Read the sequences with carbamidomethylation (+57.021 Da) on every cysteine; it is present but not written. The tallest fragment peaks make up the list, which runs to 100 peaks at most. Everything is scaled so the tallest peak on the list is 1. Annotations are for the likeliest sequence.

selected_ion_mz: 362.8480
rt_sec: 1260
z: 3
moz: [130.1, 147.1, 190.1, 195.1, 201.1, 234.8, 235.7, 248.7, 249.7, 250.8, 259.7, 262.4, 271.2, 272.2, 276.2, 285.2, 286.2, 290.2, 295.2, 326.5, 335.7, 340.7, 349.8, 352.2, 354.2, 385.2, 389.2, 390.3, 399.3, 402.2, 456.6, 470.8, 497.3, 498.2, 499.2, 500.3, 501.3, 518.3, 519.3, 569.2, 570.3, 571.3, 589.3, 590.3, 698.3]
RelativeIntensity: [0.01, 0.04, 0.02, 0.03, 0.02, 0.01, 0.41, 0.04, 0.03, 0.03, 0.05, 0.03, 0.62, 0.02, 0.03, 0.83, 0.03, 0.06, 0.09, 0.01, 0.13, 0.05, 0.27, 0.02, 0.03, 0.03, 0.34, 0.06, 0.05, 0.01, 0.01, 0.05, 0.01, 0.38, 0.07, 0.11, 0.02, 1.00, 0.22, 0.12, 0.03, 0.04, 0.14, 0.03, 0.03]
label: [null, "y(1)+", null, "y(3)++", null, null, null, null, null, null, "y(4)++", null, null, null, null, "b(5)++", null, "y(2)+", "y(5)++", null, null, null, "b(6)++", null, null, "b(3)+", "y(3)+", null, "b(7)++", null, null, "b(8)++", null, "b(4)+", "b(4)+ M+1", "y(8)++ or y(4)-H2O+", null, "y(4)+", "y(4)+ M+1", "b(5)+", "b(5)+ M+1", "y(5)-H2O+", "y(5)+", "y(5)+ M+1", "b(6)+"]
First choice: SHCIAEVE(me)K
Posterior probability: 90%
Modified residues: methylation on E8
Monoisotopic mass: 1085.5175 Da
Mass error: +4.2 ppm
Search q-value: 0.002
Protein match: Albumin (ALB, P02769)
Position in protein: 310-318
Observed mass: 1085.522 Da
Residues whose order the peaks leave open: S1-C3

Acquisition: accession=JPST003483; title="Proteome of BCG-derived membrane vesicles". Species: Mycobacterium tuberculosis variant bovis BCG. Sample details: strain: BCG; material: membrane vesicles; extract: SDS-PAGE in-gel tryptic digest. Proteolytic enzyme: trypsin. Instrument: LTQ Orbitrap Velos Pro. The fragment scans are low resolution (about ±0.5 m/z).